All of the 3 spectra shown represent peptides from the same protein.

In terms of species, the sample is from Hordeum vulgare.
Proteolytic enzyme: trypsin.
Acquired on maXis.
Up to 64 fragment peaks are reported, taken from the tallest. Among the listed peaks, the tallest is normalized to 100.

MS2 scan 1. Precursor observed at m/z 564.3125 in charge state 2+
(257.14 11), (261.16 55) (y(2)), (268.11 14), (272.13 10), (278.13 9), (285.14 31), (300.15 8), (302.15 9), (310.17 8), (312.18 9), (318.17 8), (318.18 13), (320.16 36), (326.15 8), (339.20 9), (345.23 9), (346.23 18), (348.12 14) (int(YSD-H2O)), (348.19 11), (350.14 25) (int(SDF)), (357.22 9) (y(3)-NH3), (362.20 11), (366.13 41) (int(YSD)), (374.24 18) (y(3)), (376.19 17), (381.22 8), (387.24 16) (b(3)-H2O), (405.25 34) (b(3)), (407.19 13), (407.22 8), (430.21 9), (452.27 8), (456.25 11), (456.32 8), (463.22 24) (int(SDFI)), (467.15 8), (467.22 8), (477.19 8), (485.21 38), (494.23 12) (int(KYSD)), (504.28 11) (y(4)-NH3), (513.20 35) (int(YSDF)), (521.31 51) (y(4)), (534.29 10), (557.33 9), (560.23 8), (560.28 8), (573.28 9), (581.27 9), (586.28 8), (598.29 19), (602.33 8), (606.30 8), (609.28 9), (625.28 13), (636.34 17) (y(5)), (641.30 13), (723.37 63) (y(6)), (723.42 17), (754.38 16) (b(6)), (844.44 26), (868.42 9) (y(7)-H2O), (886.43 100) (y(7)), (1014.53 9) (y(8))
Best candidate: IKYSDFINK - confident

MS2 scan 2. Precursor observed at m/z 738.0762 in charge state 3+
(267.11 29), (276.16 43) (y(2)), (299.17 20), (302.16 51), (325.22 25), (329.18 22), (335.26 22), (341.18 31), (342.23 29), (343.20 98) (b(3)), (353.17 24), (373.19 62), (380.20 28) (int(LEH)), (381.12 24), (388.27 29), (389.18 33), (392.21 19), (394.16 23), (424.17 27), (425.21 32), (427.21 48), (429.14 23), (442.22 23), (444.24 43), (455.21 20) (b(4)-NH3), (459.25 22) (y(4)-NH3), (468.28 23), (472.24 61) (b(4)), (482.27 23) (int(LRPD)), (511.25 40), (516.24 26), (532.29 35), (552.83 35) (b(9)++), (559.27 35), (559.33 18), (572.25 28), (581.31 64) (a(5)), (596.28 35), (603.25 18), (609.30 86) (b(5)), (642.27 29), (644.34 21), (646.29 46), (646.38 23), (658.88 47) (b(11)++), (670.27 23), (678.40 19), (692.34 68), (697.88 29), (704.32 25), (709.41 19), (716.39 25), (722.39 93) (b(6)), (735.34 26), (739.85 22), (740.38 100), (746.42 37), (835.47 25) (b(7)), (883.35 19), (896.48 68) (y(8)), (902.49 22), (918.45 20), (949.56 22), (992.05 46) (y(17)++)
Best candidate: TQLEHILLRPDTYVGSIEK - confident

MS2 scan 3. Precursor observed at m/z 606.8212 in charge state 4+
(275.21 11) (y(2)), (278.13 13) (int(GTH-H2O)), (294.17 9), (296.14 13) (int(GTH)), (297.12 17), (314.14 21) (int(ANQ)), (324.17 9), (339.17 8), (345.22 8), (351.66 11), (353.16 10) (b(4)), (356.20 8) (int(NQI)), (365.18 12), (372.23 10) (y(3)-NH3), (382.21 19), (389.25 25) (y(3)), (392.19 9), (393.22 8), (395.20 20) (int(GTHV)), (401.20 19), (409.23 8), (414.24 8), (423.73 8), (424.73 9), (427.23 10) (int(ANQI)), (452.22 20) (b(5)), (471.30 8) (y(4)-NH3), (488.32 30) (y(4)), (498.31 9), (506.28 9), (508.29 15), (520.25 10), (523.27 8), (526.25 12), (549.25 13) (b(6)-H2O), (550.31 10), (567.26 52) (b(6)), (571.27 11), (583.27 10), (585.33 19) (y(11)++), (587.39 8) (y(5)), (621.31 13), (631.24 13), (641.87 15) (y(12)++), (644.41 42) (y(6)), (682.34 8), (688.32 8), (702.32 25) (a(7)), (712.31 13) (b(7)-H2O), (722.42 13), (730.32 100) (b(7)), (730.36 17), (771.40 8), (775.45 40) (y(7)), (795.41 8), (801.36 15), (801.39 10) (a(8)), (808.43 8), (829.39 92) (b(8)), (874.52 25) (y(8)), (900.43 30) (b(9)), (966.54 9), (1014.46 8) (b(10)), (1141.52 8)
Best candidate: GGTHVDYVANQIASHVMGVVNKK - confident

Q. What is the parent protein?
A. DNA topoisomerase 2 (LOC123401725, A0A8I6YCV4).

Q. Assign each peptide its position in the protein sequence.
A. TQLEHILLRPDTYVGSIEK (36-54), GGTHVDYVANQIASHVMGVVNKK (320-342), IKYSDFINK (677-685).

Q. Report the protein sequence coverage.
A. They account for 51 of the protein's 1483 residues (3%).